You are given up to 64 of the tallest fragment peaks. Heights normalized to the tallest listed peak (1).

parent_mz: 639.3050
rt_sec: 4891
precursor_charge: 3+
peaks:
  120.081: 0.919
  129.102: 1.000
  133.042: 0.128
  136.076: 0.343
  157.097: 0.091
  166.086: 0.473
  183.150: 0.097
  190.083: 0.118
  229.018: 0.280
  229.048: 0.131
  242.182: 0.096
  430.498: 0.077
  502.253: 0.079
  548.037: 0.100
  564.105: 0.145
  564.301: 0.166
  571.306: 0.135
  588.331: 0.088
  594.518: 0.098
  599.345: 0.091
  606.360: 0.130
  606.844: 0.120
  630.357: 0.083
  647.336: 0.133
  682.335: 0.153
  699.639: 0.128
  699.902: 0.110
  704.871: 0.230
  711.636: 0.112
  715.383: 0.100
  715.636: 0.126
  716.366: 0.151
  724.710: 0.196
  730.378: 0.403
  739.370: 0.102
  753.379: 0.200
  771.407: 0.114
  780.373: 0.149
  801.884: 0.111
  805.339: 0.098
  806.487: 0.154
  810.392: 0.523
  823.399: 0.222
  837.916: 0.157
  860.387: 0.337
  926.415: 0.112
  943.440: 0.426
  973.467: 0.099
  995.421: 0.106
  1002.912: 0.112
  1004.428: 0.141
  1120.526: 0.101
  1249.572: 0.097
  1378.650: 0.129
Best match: KIEEAC[+57.0215]EIYARAANMF (secure, 99%)
Modifications: carbamidomethylation on C6 | Formula: C83H130N22O26S2 | Calculated monoisotopic mass: 1914.8968 Da | Precursor mass error: -1.9 ppm | Explained intensity: 41% | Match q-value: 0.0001 | Protein: Alpha-soluble NSF attachment protein (NAPA, P54920) | Residues: 37-52 | Observed mass: 1914.893 Da
Fragment matches: 120.08 -> imm F, 133.04 -> imm C(cam), 136.08 -> imm Y, 166.09 -> y1, 242.18 -> b2, 571.31 -> b5, 682.34 -> b11 2+, 753.38 -> b13 2+, 780.37 -> y7, 801.88 -> b14-NH3 2+, 810.39 -> b14 2+, 860.39 -> b7, 926.42 -> y8-NH3, 943.44 -> y8, 973.47 -> b8

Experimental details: The sample was taken from Homo sapiens. Recorded for this sample: material: frontal cortex; clinical group: Alzheimer's disease. The protein sample was treated with Lys-N for digestion. Spectra were recorded on Orbitrap Eclipse using HCD fragmentation.